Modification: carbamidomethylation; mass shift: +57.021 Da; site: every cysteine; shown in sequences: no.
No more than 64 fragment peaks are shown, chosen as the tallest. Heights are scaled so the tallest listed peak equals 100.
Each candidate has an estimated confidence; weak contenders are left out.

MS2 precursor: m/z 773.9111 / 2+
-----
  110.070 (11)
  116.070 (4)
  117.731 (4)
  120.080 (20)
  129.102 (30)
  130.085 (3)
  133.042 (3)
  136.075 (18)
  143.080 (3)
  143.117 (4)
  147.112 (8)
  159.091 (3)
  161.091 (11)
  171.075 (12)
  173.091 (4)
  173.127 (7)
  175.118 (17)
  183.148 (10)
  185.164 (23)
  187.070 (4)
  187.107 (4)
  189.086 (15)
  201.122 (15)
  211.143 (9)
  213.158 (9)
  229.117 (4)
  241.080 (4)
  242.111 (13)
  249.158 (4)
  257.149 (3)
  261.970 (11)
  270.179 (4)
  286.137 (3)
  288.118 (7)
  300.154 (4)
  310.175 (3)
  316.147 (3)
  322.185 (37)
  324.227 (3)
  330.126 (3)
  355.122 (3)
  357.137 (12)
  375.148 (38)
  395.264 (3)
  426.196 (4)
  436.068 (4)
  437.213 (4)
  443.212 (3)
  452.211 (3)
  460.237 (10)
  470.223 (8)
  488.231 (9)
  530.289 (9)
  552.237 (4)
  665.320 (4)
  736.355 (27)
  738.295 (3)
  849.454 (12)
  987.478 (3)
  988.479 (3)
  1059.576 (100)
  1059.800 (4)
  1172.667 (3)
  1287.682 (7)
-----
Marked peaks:
immonium F	120.080
a2	161.091
b2-H2O	171.075
internal-TA	173.091
y1	175.118
internal-LP-CO	183.148
internal-AD	187.070
b2	189.086
internal-DL-CO	201.122
internal-LP	211.143
internal-DL	229.117
b3-H2O	242.111
internal-TAD	288.118
internal-ADL	300.154
y2	322.185
internal-LPL	324.227
b4-H2O	357.137
b4	375.148
internal-PLIA	395.264
y3	437.213
a5	460.237
b5-H2O	470.223
b5	488.231
y9(2+)	530.289
y4	552.237
y5	665.320
y6	736.355
y9	1059.576
y10	1172.667
y11	1287.682
Putative IDs: {"STADLPLIAIDDFR": "99%"}
Mods: none
Molecular formula: C69H111N17O23
Error: +2.4 ppm
Bonds covered: 10 of 13
Precursor neutral mass: 1545.808 Da
Stretches of unproven order: S1-T2, P6-I8

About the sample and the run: In terms of species, the sample is from Trichoplax sp. H2. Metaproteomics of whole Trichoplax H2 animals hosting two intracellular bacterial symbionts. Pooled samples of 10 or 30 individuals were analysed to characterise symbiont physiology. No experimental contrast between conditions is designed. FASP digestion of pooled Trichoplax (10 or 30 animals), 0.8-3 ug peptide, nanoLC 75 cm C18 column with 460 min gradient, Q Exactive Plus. Conditions of this sample: material: whole animals. Protein digestion was performed with trypsin. Fragmentation method: HCD.